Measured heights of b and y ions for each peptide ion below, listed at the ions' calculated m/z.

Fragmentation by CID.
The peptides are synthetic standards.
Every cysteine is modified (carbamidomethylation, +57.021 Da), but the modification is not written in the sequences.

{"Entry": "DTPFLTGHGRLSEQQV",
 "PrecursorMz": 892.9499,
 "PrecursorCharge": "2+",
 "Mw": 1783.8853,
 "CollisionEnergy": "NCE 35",
 "mzs": [314.135,374.203,435.211,461.203,503.246,527.275,574.287,590.278,598.315,606.310,662.852,675.335,703.362,706.352,732.356,736.386,770.381,784.913,834.410,835.436,859.463,869.415,916.485,926.437,1053.544,1082.538,1110.565,1195.622,1211.613,1282.654,1324.697,1411.696,1471.765,1539.755,1568.818,1667.814,1669.866],
 "intensities": [1,11,4,12,31,4,21,12,4,7,17,6,8,6,6,14,27,57,100,82,12,15,24,4,11,7,19,9,21,4,7,6,2,4,1,1,1],
 "label": ["b3","y3","b8++","b4","y4","y9++","b5","y5","b11++","y11++","y12++","b6","y6","b13++","b7","y13++","b14++","y14++","b15++","y15++","y7","b8","y8","b9","y9","b10","y10","b11","y11","b12","y12","b13","y13","b14","y14","b15","y15"]}

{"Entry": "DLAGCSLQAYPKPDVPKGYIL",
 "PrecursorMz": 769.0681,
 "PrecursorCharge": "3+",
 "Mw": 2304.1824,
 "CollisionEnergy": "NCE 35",
 "mzs": [229.118,245.186,297.186,300.155,345.713,357.177,395.247,408.249,465.271,501.287,517.208,565.334,593.366,604.240,613.861,652.819,690.419,695.392,701.345,717.324,730.911,789.487,794.940,808.393,845.382,851.482,894.998,904.514,916.419,920.967,949.477,975.014,1001.567,1003.524,1031.009,1039.043,1079.483,1087.551,1095.585,1129.662,1176.535,1226.714,1304.630,1389.778,1401.683,1460.815,1615.778],
 "intensities": [4,1,1,5,2,4,1,1,1,2,4,4,1,2,16,4,6,33,2,5,24,3,18,4,3,14,41,4,9,17,2,31,7,95,5,100,9,7,2,1,1,1,1,1,1,1,1],
 "label": ["b2","y2","y5++","b3","y6++","b4","y7++","y3","y4","y9++","b5","y10++","y5","b6","y11++","b12++","y6","y12++","b13++","b7","y13++","y7","y14++","b15++","b8","y15++","y16++","y8","b9","b17++","b18++","y17++","y9","y18++","b19++","y19++","b10","b20++","y20++","y10","b11","y11","b12","y12","b13","y13","b15"]}

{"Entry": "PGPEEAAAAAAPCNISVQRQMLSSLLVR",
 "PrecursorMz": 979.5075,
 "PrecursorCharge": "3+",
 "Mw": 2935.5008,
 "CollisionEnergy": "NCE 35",
 "mzs": [294.197,381.177,387.271,394.255,459.776,500.355,510.219,523.805,581.257,587.388,601.856,652.294,665.885,674.420,715.419,723.331,758.935,787.504,794.368,865.405,872.499,918.544,936.442,945.960,952.514,1009.989,1033.495,1046.603,1075.510,1132.052,1143.115,1175.568,1193.526,1202.704,1219.084,1275.626,1307.568,1330.762,1343.194,1391.721,1420.231,1429.831,1516.863,1629.947],
 "intensities": [2,47,3,4,7,7,41,11,36,9,10,42,7,13,7,70,22,21,73,72,26,21,100,5,43,5,7,14,17,15,84,23,7,17,1,13,8,11,7,15,9,3,5,1],
 "label": ["y5++","b4","y3","y7++","y8++","y4","b5","y9++","b6","y5","y10++","b7","y11++","y6","y12++","b8","y13++","y7","b9","b10","y15++","y8","b11","b19++","y16++","b20++","b12","y9","b21++","b22++","y21++","b23++","b13","y10","b24++","b25++","b14","y11","y25++","y26++","y27++","y12","y13","y14"]}

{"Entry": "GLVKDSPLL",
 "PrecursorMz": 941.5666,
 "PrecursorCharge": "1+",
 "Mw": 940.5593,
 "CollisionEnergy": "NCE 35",
 "mzs": [270.181,342.239,398.276,429.271,513.303,544.298,600.335,672.393,697.388,771.461,810.472,884.545],
 "intensities": [2,4,5,4,36,1,100,49,7,35,61,1],
 "label": ["b3","y3","b4","y4","b5","y5","b6","y6","b7","y7","b8","y8"]}

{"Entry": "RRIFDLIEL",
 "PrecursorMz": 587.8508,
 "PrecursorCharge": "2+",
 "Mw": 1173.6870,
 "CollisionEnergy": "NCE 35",
 "mzs": [261.145,287.185,313.210,344.698,374.229,401.240,426.294,457.782,487.313,522.303,573.362,602.340,688.389,749.408,801.473,862.492,914.557,1018.593,1043.600],
 "intensities": [3,2,2,91,1,15,1,21,5,100,3,1,17,1,2,1,3,1,2],
 "label": ["y2","b4++","b2","b5++","y3","b6++","b3","b7++","y4","b8++","b4","y5","b5","y6","b6","y7","b7","y8","b8"]}

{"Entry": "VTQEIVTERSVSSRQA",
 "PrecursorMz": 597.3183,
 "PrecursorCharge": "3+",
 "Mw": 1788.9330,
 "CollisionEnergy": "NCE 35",
 "mzs": [187.611,201.123,218.114,231.127,274.643,324.177,329.182,374.215,445.744,458.225,461.247,510.265,528.788,548.279,560.789,571.309,572.304,610.323,621.838,647.347,665.354,666.865,670.377,708.870,731.386,734.379,771.425,786.921,795.416,845.940,850.950,890.480,900.467,1019.523,1056.568,1143.600,1219.639,1242.669],
 "intensities": [1,7,1,1,1,2,2,1,11,11,5,10,22,63,41,17,21,57,10,9,4,57,9,1,100,15,3,18,96,35,32,1,2,1,1,2,1,1],
 "label": ["y3++","b2","y2","y4++","y5++","y6++","b3","y3","y8++","b4","y4","y9++","b9++","y5","y10++","b5","b10++","y11++","b11++","y6","b12++","y12++","b6","b13++","y13++","y7","b7","b14++","y14++","y15++","b15++","y8","b8","y9","b9","b10","y11","b11"]}

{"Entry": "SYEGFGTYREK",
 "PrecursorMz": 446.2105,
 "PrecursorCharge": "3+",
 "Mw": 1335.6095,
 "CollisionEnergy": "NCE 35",
 "mzs": [147.113,251.103,276.155,298.164,348.687,377.198,380.145,432.257,437.167,479.243,543.764,584.235,595.320,595.759,625.296,641.257,696.367,753.389,905.368],
 "intensities": [1,18,1,1,1,1,3,1,2,20,100,1,1,1,6,1,1,1,1],
 "label": ["y1","b2","y2","y4++","y5++","y6++","b3","y3","b4","y8++","y9++","b5","y4","b10++","y10++","b6","y5","y6","b8"]}

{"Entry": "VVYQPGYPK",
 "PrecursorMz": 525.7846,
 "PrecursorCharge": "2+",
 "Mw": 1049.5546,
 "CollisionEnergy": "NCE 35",
 "mzs": [199.144,244.166,345.184,362.207,407.229,426.716,464.250,476.250,490.266,561.303,587.319,644.340,689.362,807.404,852.425,904.456,951.493],
 "intensities": [20,14,1,6,3,38,1,2,14,39,1,2,12,22,100,1,3],
 "label": ["b2","y2","y6++","b3","y3","y7++","y4","y8++","b4","y5","b5","b6","y6","b7","y7","b8","y8"]}

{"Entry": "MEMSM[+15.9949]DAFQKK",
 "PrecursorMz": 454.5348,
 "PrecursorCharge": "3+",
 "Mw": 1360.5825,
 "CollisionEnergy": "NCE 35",
 "mzs": [147.113,202.137,261.090,275.208,275.671,311.190,368.703,392.131,403.266,442.221,479.163,485.737,550.335,551.257,608.246,615.778,621.372,626.198,736.399,741.225,812.262,959.331,970.466,1087.389],
 "intensities": [1,1,16,2,2,15,1,1,1,16,1,10,3,73,9,100,2,1,2,5,1,1,1,1],
 "label": ["y1","y3++","b2","y2","y4++","y5++","y6++","b3","y3","y7++","b4","y8++","y4","y9++","b10++","y10++","y5","b5","y6","b6","b7","b8","y8","b9"]}